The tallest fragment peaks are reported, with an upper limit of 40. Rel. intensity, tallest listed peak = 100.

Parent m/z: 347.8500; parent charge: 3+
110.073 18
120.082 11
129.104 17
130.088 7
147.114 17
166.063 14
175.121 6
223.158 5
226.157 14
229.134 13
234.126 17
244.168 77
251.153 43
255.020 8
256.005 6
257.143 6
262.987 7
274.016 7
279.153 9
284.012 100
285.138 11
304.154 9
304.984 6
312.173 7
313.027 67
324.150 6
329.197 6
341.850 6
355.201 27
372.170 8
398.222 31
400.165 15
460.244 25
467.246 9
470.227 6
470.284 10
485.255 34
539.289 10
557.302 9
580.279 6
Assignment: IHFSPSEPK [probable]
Modifications: none; Theoretical neutral mass: 1040.5291 Da; Precursor mass error: -0.9 ppm; Matched intensity: 58%; Taxon: Homo sapiens; Order not shown by the fragments: I1-H2, S6-E7
Fragment matches: 147.114 = y1, 244.168 = y2, 460.244 = y4, 557.302 = y5, 279.153 = y5++, 251.153 = b2, 398.222 = b3, 485.255 = b4, 129.104 = y1-H2O, 130.088 = y1-NH3, 226.157 = y2-H2O, 355.201 = y3-H2O, 539.289 = y5-H2O, 467.246 = b4-H2O, 234.126 = b4-H2O++, 223.158 = a2, 341.850 = prec-H2O+++, 257.143 = internal HF-CO, 285.138 = internal HF, 372.170 = internal HFS, 110.073 = immonium H, 120.082 = immonium F

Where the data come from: Species: Homo sapiens. Proteins were cut into peptides with trypsin. How were the ions fragmented? By HCD.